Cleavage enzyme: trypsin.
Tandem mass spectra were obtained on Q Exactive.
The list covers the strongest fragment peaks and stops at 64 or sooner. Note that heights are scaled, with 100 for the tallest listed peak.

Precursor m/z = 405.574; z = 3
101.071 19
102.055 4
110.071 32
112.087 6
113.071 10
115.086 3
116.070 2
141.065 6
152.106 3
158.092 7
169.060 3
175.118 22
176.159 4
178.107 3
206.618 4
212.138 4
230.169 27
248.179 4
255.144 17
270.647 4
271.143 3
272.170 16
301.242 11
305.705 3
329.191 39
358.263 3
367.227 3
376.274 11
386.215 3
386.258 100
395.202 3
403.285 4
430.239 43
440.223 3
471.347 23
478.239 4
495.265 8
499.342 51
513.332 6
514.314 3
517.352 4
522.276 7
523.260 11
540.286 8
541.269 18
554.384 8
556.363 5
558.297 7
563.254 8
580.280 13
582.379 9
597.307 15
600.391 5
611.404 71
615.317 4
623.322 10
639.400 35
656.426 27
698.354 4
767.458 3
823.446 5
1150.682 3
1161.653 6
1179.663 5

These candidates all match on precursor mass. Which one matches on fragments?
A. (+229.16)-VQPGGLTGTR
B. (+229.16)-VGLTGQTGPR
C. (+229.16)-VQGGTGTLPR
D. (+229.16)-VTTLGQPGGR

B.

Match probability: 0.99
Peak annotations: 175.118 y1; 272.170 y2; 329.191 y3; 430.239 y4; 558.297 y5; 615.317 y6; 386.258 b2; 499.342 b3; 600.391 b4; 158.092 y1-NH3; 255.144 y2-NH3; 206.618 y4-H2O++; 540.286 y5-H2O; 541.269 y5-NH3; 270.647 y5-H2O++; 597.307 y6-H2O; 698.354 y7-H2O; 582.379 b4-H2O; 639.400 b5-H2O; 767.458 b6-H2O; 301.242 a1; 358.263 a2; 471.347 a3; 101.071 immonium Q; 112.087 immonium R-NH3; 230.169 intact tag